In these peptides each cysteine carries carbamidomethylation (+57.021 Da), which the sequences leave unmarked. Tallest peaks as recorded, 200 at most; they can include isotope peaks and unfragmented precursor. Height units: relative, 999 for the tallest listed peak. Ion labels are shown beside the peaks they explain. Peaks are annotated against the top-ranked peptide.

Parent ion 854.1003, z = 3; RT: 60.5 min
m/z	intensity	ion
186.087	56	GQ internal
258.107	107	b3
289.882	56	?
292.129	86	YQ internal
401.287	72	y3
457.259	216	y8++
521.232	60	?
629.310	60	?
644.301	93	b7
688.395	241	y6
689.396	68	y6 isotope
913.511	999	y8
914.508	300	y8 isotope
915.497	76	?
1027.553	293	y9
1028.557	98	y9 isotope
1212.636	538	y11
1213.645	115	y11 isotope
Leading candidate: AEGAMALASAYQAIGQNPQATDLIR [90%]
Molecular formula: C109H178N32O37S
Monoisotopic mass: 2559.2751 Da
Mass error: +1.5 ppm
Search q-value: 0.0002
From protein: Soluble lytic murein transglycosylase SdpA (sdpA, A0A0H3C7P1)
Species: Caulobacter vibrioides
Neutral mass: 2559.279 Da
Peptide ends: one end was not made by the enzyme
Order not fixed by the main ion series: A1-G3, A4-L7, A8-I14, G15-Q16, P18-Q19, A20-D22, L23-R25

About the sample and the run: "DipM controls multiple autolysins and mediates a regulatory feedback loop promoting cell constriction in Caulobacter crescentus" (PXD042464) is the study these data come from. The sample under study is from Caulobacter vibrioides. Protease: trypsin. The instrument was Q Exactive Plus, and the fragmentation method was HCD.